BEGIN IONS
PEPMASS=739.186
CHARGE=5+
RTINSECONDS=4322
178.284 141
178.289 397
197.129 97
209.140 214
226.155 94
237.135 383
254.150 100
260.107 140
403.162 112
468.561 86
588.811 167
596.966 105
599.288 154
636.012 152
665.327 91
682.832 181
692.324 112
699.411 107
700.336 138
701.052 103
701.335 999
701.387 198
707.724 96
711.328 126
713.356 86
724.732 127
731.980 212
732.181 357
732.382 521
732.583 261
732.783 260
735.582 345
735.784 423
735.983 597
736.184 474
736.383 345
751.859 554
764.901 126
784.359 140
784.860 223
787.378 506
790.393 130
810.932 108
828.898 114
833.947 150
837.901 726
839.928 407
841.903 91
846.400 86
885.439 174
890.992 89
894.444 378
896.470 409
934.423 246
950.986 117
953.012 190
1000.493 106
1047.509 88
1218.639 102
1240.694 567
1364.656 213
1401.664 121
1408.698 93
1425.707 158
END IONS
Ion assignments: y8 934.423; y9 1047.509; y12 1401.664; y12++ 701.335; y13++ 751.859; y14++ 787.378; y15++ 837.901; y16++ 894.444; y17++ 950.986; b12 1425.707; b12++ 713.356; b14++ 790.393; b15++ 839.928; b16++ 896.470; b17++ 953.012; y12-H2O++ 692.324; y15-H2O++ 828.898; y16-H2O++ 885.439; b3-H2O 403.162; precursor-H2O^5 735.582; precursor-NH3^5 735.784; int(VP) 197.129; int(HV-CO) 209.140; int(HV) 237.135; int(VPG) 254.150; precursor-NH3^5 isotope 735.983; precursor-NH3^5 2nd isotope 736.184; precursor-NH3^5 3rd isotope 736.383
ID: EYQAIE[Methyl]QLAEHVPGVLLLTATPEQLGMESHFAR - 0.15; or EYQAIEQLAE[Methyl]HVPGVLLLTATPEQLGMESHFAR - 0.15
Positional isomers that this scan does not fully resolve.
Observed mass: 3690.894 Da

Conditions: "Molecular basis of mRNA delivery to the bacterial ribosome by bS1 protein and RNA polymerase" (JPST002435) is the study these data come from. Organism: Escherichia coli. The sample: fraction: peptide SEC fraction 5. The protease used was trypsin. Spectra from Orbitrap Fusion Lumos, fragmentation method HCD.